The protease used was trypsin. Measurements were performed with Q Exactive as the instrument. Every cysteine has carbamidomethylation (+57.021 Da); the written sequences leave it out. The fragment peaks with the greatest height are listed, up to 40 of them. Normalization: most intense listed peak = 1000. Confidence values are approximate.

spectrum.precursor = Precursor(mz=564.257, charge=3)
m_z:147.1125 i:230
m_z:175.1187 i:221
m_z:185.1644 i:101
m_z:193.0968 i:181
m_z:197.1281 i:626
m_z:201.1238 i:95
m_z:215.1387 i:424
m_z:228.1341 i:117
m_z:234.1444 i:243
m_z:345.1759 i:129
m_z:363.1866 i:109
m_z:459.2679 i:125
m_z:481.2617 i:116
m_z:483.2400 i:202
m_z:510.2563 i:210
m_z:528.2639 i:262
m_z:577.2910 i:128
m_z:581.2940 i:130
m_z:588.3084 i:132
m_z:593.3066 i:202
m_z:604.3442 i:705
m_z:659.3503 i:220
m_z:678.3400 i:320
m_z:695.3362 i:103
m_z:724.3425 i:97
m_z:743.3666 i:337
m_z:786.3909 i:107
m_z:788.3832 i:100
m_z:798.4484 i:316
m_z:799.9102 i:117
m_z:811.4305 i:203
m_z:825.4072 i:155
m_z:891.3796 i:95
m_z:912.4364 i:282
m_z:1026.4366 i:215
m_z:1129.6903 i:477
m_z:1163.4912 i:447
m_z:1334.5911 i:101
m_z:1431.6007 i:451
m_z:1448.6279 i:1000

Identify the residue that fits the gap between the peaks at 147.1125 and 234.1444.
The gap equals 87.0319 and corresponds to serine (S), which has a residue mass of 87.0320.

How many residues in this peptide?
Number of residues: 15.

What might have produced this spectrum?
EIN[Deamidated]GIHDESNAFESK [good, 85%]; alternatively something else [speculative, 15%]

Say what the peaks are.
147.1125: y1; 215.1387: a2; 234.1444: y2; 345.1759: y3-H2O; 363.1866: y3; 510.2563: y4; 528.2639: b5; 581.2940: y5; 695.3362: y6; 891.3796: b8-H2O; 1026.4366: y9; 1163.4912: y10; 1431.6007: y13-NH3; 1448.6279: y13